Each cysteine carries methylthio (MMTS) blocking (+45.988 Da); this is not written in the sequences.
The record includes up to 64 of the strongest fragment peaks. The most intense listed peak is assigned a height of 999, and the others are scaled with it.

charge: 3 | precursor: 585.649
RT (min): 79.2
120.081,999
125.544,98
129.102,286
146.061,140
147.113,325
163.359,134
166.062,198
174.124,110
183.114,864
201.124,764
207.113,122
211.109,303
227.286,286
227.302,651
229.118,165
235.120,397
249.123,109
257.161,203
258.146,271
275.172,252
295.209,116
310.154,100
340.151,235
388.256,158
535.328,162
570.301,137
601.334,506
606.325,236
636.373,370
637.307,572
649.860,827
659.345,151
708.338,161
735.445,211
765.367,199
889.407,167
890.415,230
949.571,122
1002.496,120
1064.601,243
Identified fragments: {"147.113": "y1", "275.172": "y2", "388.256": "y3", "535.328": "y4", "636.373": "y5", "735.445": "y6", "949.571": "y8", "1064.601": "y9", "601.334": "y10^2+", "649.860": "y11^2+", "229.118": "b2", "129.102": "y1-H2O", "257.161": "y2-H2O", "258.146": "y2-NH3", "211.109": "b2-H2O", "340.151": "b3-H2O", "889.407": "b8-H2O", "1002.496": "b9-H2O", "201.124": "a2", "235.120": "internal PH", "249.123": "internal TF", "120.081": "immonium F"}
Rank 1: EVEVPHDTLVTFIQK [almost certain]
Chemical formula: C80H127N19O25 | Intensity explained: 62% | Cleavages seen: 11 of 14 | Species: Arabidopsis thaliana

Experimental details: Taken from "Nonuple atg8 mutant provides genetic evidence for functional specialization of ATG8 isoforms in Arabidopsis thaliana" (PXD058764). The sample derives from Arabidopsis thaliana. Experimental condition: strain: Col-0; material: seedlings, 7-day-old; extract: streptavidin pull-down of biotinylated proteins, on-bead trypsin digest. The digestion used trypsin. Fragmentation was carried out by HCD, with Orbitrap Exploris 480 as the instrument.